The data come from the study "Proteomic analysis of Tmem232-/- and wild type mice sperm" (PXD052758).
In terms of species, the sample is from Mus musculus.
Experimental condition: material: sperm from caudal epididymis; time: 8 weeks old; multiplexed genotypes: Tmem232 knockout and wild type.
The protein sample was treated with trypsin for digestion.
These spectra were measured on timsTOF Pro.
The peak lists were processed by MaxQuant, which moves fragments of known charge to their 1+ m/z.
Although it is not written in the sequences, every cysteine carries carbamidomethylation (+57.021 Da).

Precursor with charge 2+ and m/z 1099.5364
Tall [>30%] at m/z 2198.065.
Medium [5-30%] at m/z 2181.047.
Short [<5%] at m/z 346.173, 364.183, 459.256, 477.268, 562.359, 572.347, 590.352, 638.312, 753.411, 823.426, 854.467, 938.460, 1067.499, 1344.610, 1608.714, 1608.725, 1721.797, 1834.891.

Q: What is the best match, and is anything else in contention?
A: YVTLIYTNYEN(+0.98)GKNDYVK (prob. 98%)

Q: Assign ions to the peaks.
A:
346.173 → b3-H2O
364.183 → b3
459.256 → b4-H2O
477.268 → b4
562.359 → a5
572.347 → b5-H2O
590.352 → b5
638.312 → y5
753.411 → b6
823.426 → y7
854.467 → b7
938.460 → y8
1067.499 → y9
1344.610 → y11
1608.714 → y13
1721.797 → y14
1834.891 → y15
2198.065 → p

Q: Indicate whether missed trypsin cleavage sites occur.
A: 1: after K13.